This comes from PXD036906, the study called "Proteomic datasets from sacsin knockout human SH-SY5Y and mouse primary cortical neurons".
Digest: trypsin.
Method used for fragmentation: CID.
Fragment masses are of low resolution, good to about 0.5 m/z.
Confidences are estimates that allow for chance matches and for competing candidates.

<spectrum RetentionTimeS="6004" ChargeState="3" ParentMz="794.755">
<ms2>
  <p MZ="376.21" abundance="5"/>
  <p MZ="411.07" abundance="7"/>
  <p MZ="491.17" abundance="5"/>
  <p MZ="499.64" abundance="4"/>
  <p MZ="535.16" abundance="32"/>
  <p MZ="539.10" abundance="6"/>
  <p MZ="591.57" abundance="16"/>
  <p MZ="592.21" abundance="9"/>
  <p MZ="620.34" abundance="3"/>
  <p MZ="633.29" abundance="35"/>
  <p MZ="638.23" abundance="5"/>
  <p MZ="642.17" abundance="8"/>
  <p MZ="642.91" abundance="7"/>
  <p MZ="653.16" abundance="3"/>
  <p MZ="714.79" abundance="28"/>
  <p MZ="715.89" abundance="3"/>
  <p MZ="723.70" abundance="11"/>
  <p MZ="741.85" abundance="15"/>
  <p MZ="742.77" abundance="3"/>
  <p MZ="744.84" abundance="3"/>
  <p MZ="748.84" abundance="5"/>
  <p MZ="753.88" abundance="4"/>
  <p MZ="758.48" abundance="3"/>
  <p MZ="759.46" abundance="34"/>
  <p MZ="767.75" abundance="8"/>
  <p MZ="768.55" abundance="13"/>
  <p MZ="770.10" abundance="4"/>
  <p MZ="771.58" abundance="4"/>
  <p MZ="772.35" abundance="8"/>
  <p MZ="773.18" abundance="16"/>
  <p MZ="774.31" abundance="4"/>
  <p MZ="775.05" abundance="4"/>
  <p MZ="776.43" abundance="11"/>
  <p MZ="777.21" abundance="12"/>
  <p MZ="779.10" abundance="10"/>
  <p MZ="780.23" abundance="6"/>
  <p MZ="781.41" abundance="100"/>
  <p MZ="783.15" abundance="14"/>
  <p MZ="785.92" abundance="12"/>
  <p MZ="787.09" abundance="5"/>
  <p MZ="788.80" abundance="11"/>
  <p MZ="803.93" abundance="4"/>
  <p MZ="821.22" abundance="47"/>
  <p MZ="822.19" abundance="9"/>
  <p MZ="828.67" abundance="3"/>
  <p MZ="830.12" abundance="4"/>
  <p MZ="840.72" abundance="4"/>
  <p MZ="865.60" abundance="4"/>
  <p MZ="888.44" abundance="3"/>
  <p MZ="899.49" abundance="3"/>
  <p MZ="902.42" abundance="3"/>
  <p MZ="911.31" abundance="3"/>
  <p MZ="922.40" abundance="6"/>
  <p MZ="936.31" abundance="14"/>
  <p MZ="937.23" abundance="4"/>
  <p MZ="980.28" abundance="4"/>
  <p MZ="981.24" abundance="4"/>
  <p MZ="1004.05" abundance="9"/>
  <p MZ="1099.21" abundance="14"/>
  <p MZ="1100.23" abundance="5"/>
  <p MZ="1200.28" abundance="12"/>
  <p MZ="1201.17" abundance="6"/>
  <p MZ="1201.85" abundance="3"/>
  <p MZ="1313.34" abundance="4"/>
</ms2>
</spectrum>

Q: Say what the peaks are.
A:
y1: 376.21
y2: 539.10
y3: 653.16
y5: 821.22
y5^2: 411.07
y6: 936.31
y7: 1099.21
y8: 1200.28
y9: 1313.34
b7^2: 499.64
b8^2: 535.16
b10^2: 642.17
b11^2: 723.70
b12^2: 781.41
b15^2: 922.40
b16^2: 1004.05
b7-H2O: 980.28
b7-NH3: 981.24
b10-H2O^2: 633.29
b11-H2O^2: 714.79
b12-H2O^2: 772.35
b9^2 or y8-H2O^2: 591.57
prec-H2O^3: 788.80
y5 isotope: 822.19
y6 isotope: 937.23
y7 isotope: 1100.23
y8 isotope: 1201.17

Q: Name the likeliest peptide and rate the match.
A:
1) (tmt)-AFEHLGNALTYDPANYK(tmt) (0.99)